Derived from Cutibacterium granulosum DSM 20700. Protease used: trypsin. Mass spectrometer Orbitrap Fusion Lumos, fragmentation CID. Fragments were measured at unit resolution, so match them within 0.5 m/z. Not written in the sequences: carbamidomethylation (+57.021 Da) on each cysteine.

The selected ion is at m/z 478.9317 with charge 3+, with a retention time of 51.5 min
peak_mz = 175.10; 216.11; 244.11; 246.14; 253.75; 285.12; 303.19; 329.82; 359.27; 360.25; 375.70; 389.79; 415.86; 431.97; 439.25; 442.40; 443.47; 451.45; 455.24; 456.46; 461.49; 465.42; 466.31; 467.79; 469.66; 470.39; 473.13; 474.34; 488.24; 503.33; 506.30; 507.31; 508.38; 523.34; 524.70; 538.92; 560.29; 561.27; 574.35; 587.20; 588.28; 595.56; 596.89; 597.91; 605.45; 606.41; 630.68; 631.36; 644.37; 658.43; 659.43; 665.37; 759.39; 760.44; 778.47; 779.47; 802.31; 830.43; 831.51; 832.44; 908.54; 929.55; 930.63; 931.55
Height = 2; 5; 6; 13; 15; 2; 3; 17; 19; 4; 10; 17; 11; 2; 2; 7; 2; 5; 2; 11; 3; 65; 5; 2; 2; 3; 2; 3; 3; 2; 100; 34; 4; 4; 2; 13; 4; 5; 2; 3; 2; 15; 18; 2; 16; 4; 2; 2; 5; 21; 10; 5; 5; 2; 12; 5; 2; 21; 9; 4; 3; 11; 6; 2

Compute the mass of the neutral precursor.
Evaluating 3 × (m/z − 1.00728) gives 1433.773 Da.

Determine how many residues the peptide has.
13 residues long.

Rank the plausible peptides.
KAEIMADAVFLAR [confident, 99%]

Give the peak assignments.
506.30 y4, 465.42 b9^2, 507.31 y4 13C, 830.43 b8, 359.27 y3, 605.45 y5, 595.56 b11^2, 253.75 y4^2, 246.14 y2, 538.92 b10^2, 929.55 b9, 415.86 b8^2, 456.46 b9-H2O^2, 831.51 b8 13C, 442.40 b4, 930.63 b9 13C, 644.37 b6, 759.39 b7, 606.41 y5 13C, 360.25 y3 13C, 303.19 y5^2, 443.47 b4 13C, 760.44 b7 13C, 175.10 y1

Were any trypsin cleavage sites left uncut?
The missed-cleavage count is 1, with no cut after K1.

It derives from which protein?
Probable cytosol aminopeptidase (pepA, A0A9X5LTS8), residues 183 to 195; it is shared, with other genes numbering 2.